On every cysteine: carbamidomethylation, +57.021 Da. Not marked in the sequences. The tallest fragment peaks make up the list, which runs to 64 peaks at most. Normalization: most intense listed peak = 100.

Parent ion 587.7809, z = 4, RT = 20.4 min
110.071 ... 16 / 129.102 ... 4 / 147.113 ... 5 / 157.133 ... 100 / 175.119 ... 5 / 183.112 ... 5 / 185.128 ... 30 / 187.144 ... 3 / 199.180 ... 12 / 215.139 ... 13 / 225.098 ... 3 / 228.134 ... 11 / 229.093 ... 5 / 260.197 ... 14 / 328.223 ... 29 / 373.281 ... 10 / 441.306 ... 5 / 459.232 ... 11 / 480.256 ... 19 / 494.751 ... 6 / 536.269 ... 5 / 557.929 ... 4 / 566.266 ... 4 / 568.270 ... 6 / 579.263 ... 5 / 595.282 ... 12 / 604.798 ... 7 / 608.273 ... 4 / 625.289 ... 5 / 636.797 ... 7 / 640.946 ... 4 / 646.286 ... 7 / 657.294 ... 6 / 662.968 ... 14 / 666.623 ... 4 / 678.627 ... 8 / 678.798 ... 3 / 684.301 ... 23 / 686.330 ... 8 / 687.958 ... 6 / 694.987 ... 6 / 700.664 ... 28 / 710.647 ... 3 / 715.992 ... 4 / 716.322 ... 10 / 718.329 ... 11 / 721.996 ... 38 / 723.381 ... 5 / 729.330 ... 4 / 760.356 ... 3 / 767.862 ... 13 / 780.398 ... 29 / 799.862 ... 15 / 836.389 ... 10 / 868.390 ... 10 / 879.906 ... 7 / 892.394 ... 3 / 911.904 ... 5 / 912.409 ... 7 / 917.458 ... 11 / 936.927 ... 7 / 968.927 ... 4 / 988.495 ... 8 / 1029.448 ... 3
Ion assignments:
y1	175.119
y4	480.256
y5	595.282
y6	723.381
y7	780.398
y8	917.458
y8++	459.232
y9	988.495
y9++	494.751
y10++	568.270
y11++	636.797
y12++	718.329
y13++	799.862
y14++	868.390
y14+++	579.263
y15++	911.904
y15+++	608.273
y16++	968.927
y16+++	646.286
y17+++	684.301
y18+++	721.996
b2	185.128
b12++	716.322
y10-CH4SO++	536.269
y11-CH4SO++	604.798
y12-CH4SO++	686.330
y13-CH4SO++	767.862
y14-CH4SO++	836.389
y15-CH4SO++	879.906
y16-CH4SO++	936.927
a2	157.133
int SH	225.098
int LN	228.134
int NN	229.093
H immonium	110.071
y15++ iso1	912.409
Candidate: ALLNNSHYYHM[Oxidation]AHGKDFASR (prob. 99%)
Calculated monoisotopic mass: 2347.0916 Da; Matched intensity: 70%; Source protein: Dihydrolipoyl dehydrogenase, mitochondrial (DLD, P09622); Position in protein: 90-109; Order not fixed by the main ion series: A1-L2, F17-S19

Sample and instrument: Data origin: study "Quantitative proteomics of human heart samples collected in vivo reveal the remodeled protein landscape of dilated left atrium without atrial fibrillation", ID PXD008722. Taxon: Homo sapiens. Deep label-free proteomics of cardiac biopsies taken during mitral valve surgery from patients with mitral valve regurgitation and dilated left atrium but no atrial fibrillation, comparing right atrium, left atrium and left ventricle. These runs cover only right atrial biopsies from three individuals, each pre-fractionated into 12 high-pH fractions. Sample details: material: right atrium biopsy; clinical group: mitral valve regurgitation; fraction: 1. The peptides come from proteins digested with trypsin. The mass spectrometer used was Q Exactive, with HCD as the fragmentation method.